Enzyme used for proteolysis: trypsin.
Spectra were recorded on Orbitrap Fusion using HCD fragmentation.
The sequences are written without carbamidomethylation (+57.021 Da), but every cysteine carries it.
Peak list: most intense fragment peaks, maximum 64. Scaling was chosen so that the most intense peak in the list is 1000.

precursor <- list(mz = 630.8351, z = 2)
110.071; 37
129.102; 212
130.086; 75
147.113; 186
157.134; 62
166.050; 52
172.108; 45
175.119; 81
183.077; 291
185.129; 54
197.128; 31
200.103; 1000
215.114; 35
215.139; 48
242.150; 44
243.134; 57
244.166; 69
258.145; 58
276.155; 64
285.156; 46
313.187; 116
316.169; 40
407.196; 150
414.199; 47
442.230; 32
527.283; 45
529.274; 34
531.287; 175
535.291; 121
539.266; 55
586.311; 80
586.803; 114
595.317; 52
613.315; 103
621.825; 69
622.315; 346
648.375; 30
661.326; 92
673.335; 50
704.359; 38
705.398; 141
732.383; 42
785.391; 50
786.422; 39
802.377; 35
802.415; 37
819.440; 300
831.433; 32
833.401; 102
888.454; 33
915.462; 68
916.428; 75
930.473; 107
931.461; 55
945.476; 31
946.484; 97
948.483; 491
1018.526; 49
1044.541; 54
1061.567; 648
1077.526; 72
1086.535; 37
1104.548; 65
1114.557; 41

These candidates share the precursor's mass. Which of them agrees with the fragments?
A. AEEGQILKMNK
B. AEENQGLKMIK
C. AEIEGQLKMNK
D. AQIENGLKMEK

Pick D, AQIENGLKMEK. How many b and y ions does each candidate match? 3 for A, 3 for B, 3 for C and 15 for D.

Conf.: 99%
Peak identities:
| m/z | ion |
|---|---|
| 129.102 | y1-H2O |
| 130.086 | y1-NH3 |
| 147.113 | y1 |
| 172.108 | a2 |
| 183.077 | b2-NH3 |
| 200.103 | b2 |
| 215.139 | int. IE-CO |
| 242.150 | int. QI |
| 243.134 | int. IE |
| 258.145 | y2-H2O |
| 276.155 | y2 |
| 285.156 | int. NGL |
| 313.187 | b3 |
| 407.196 | y3 |
| 414.199 | int. IENG |
| 442.230 | b4 |
| 531.287 | y9^2 |
| 535.291 | y4 |
| 586.311 | y10-H2O^2 |
| 586.803 | y10-NH3^2 |
| 595.317 | y10^2 |
| 621.825 | prec-H2O^2 |
| 648.375 | y5 |
| 705.398 | y6 |
| 802.415 | y7-NH3 |
| 819.440 | y7 |
| 930.473 | y8-H2O |
| 931.461 | y8-NH3 |
| 948.483 | y8 |
| 1044.541 | y9-NH3 |
| 1061.567 | y9 |
| 1114.557 | b10 |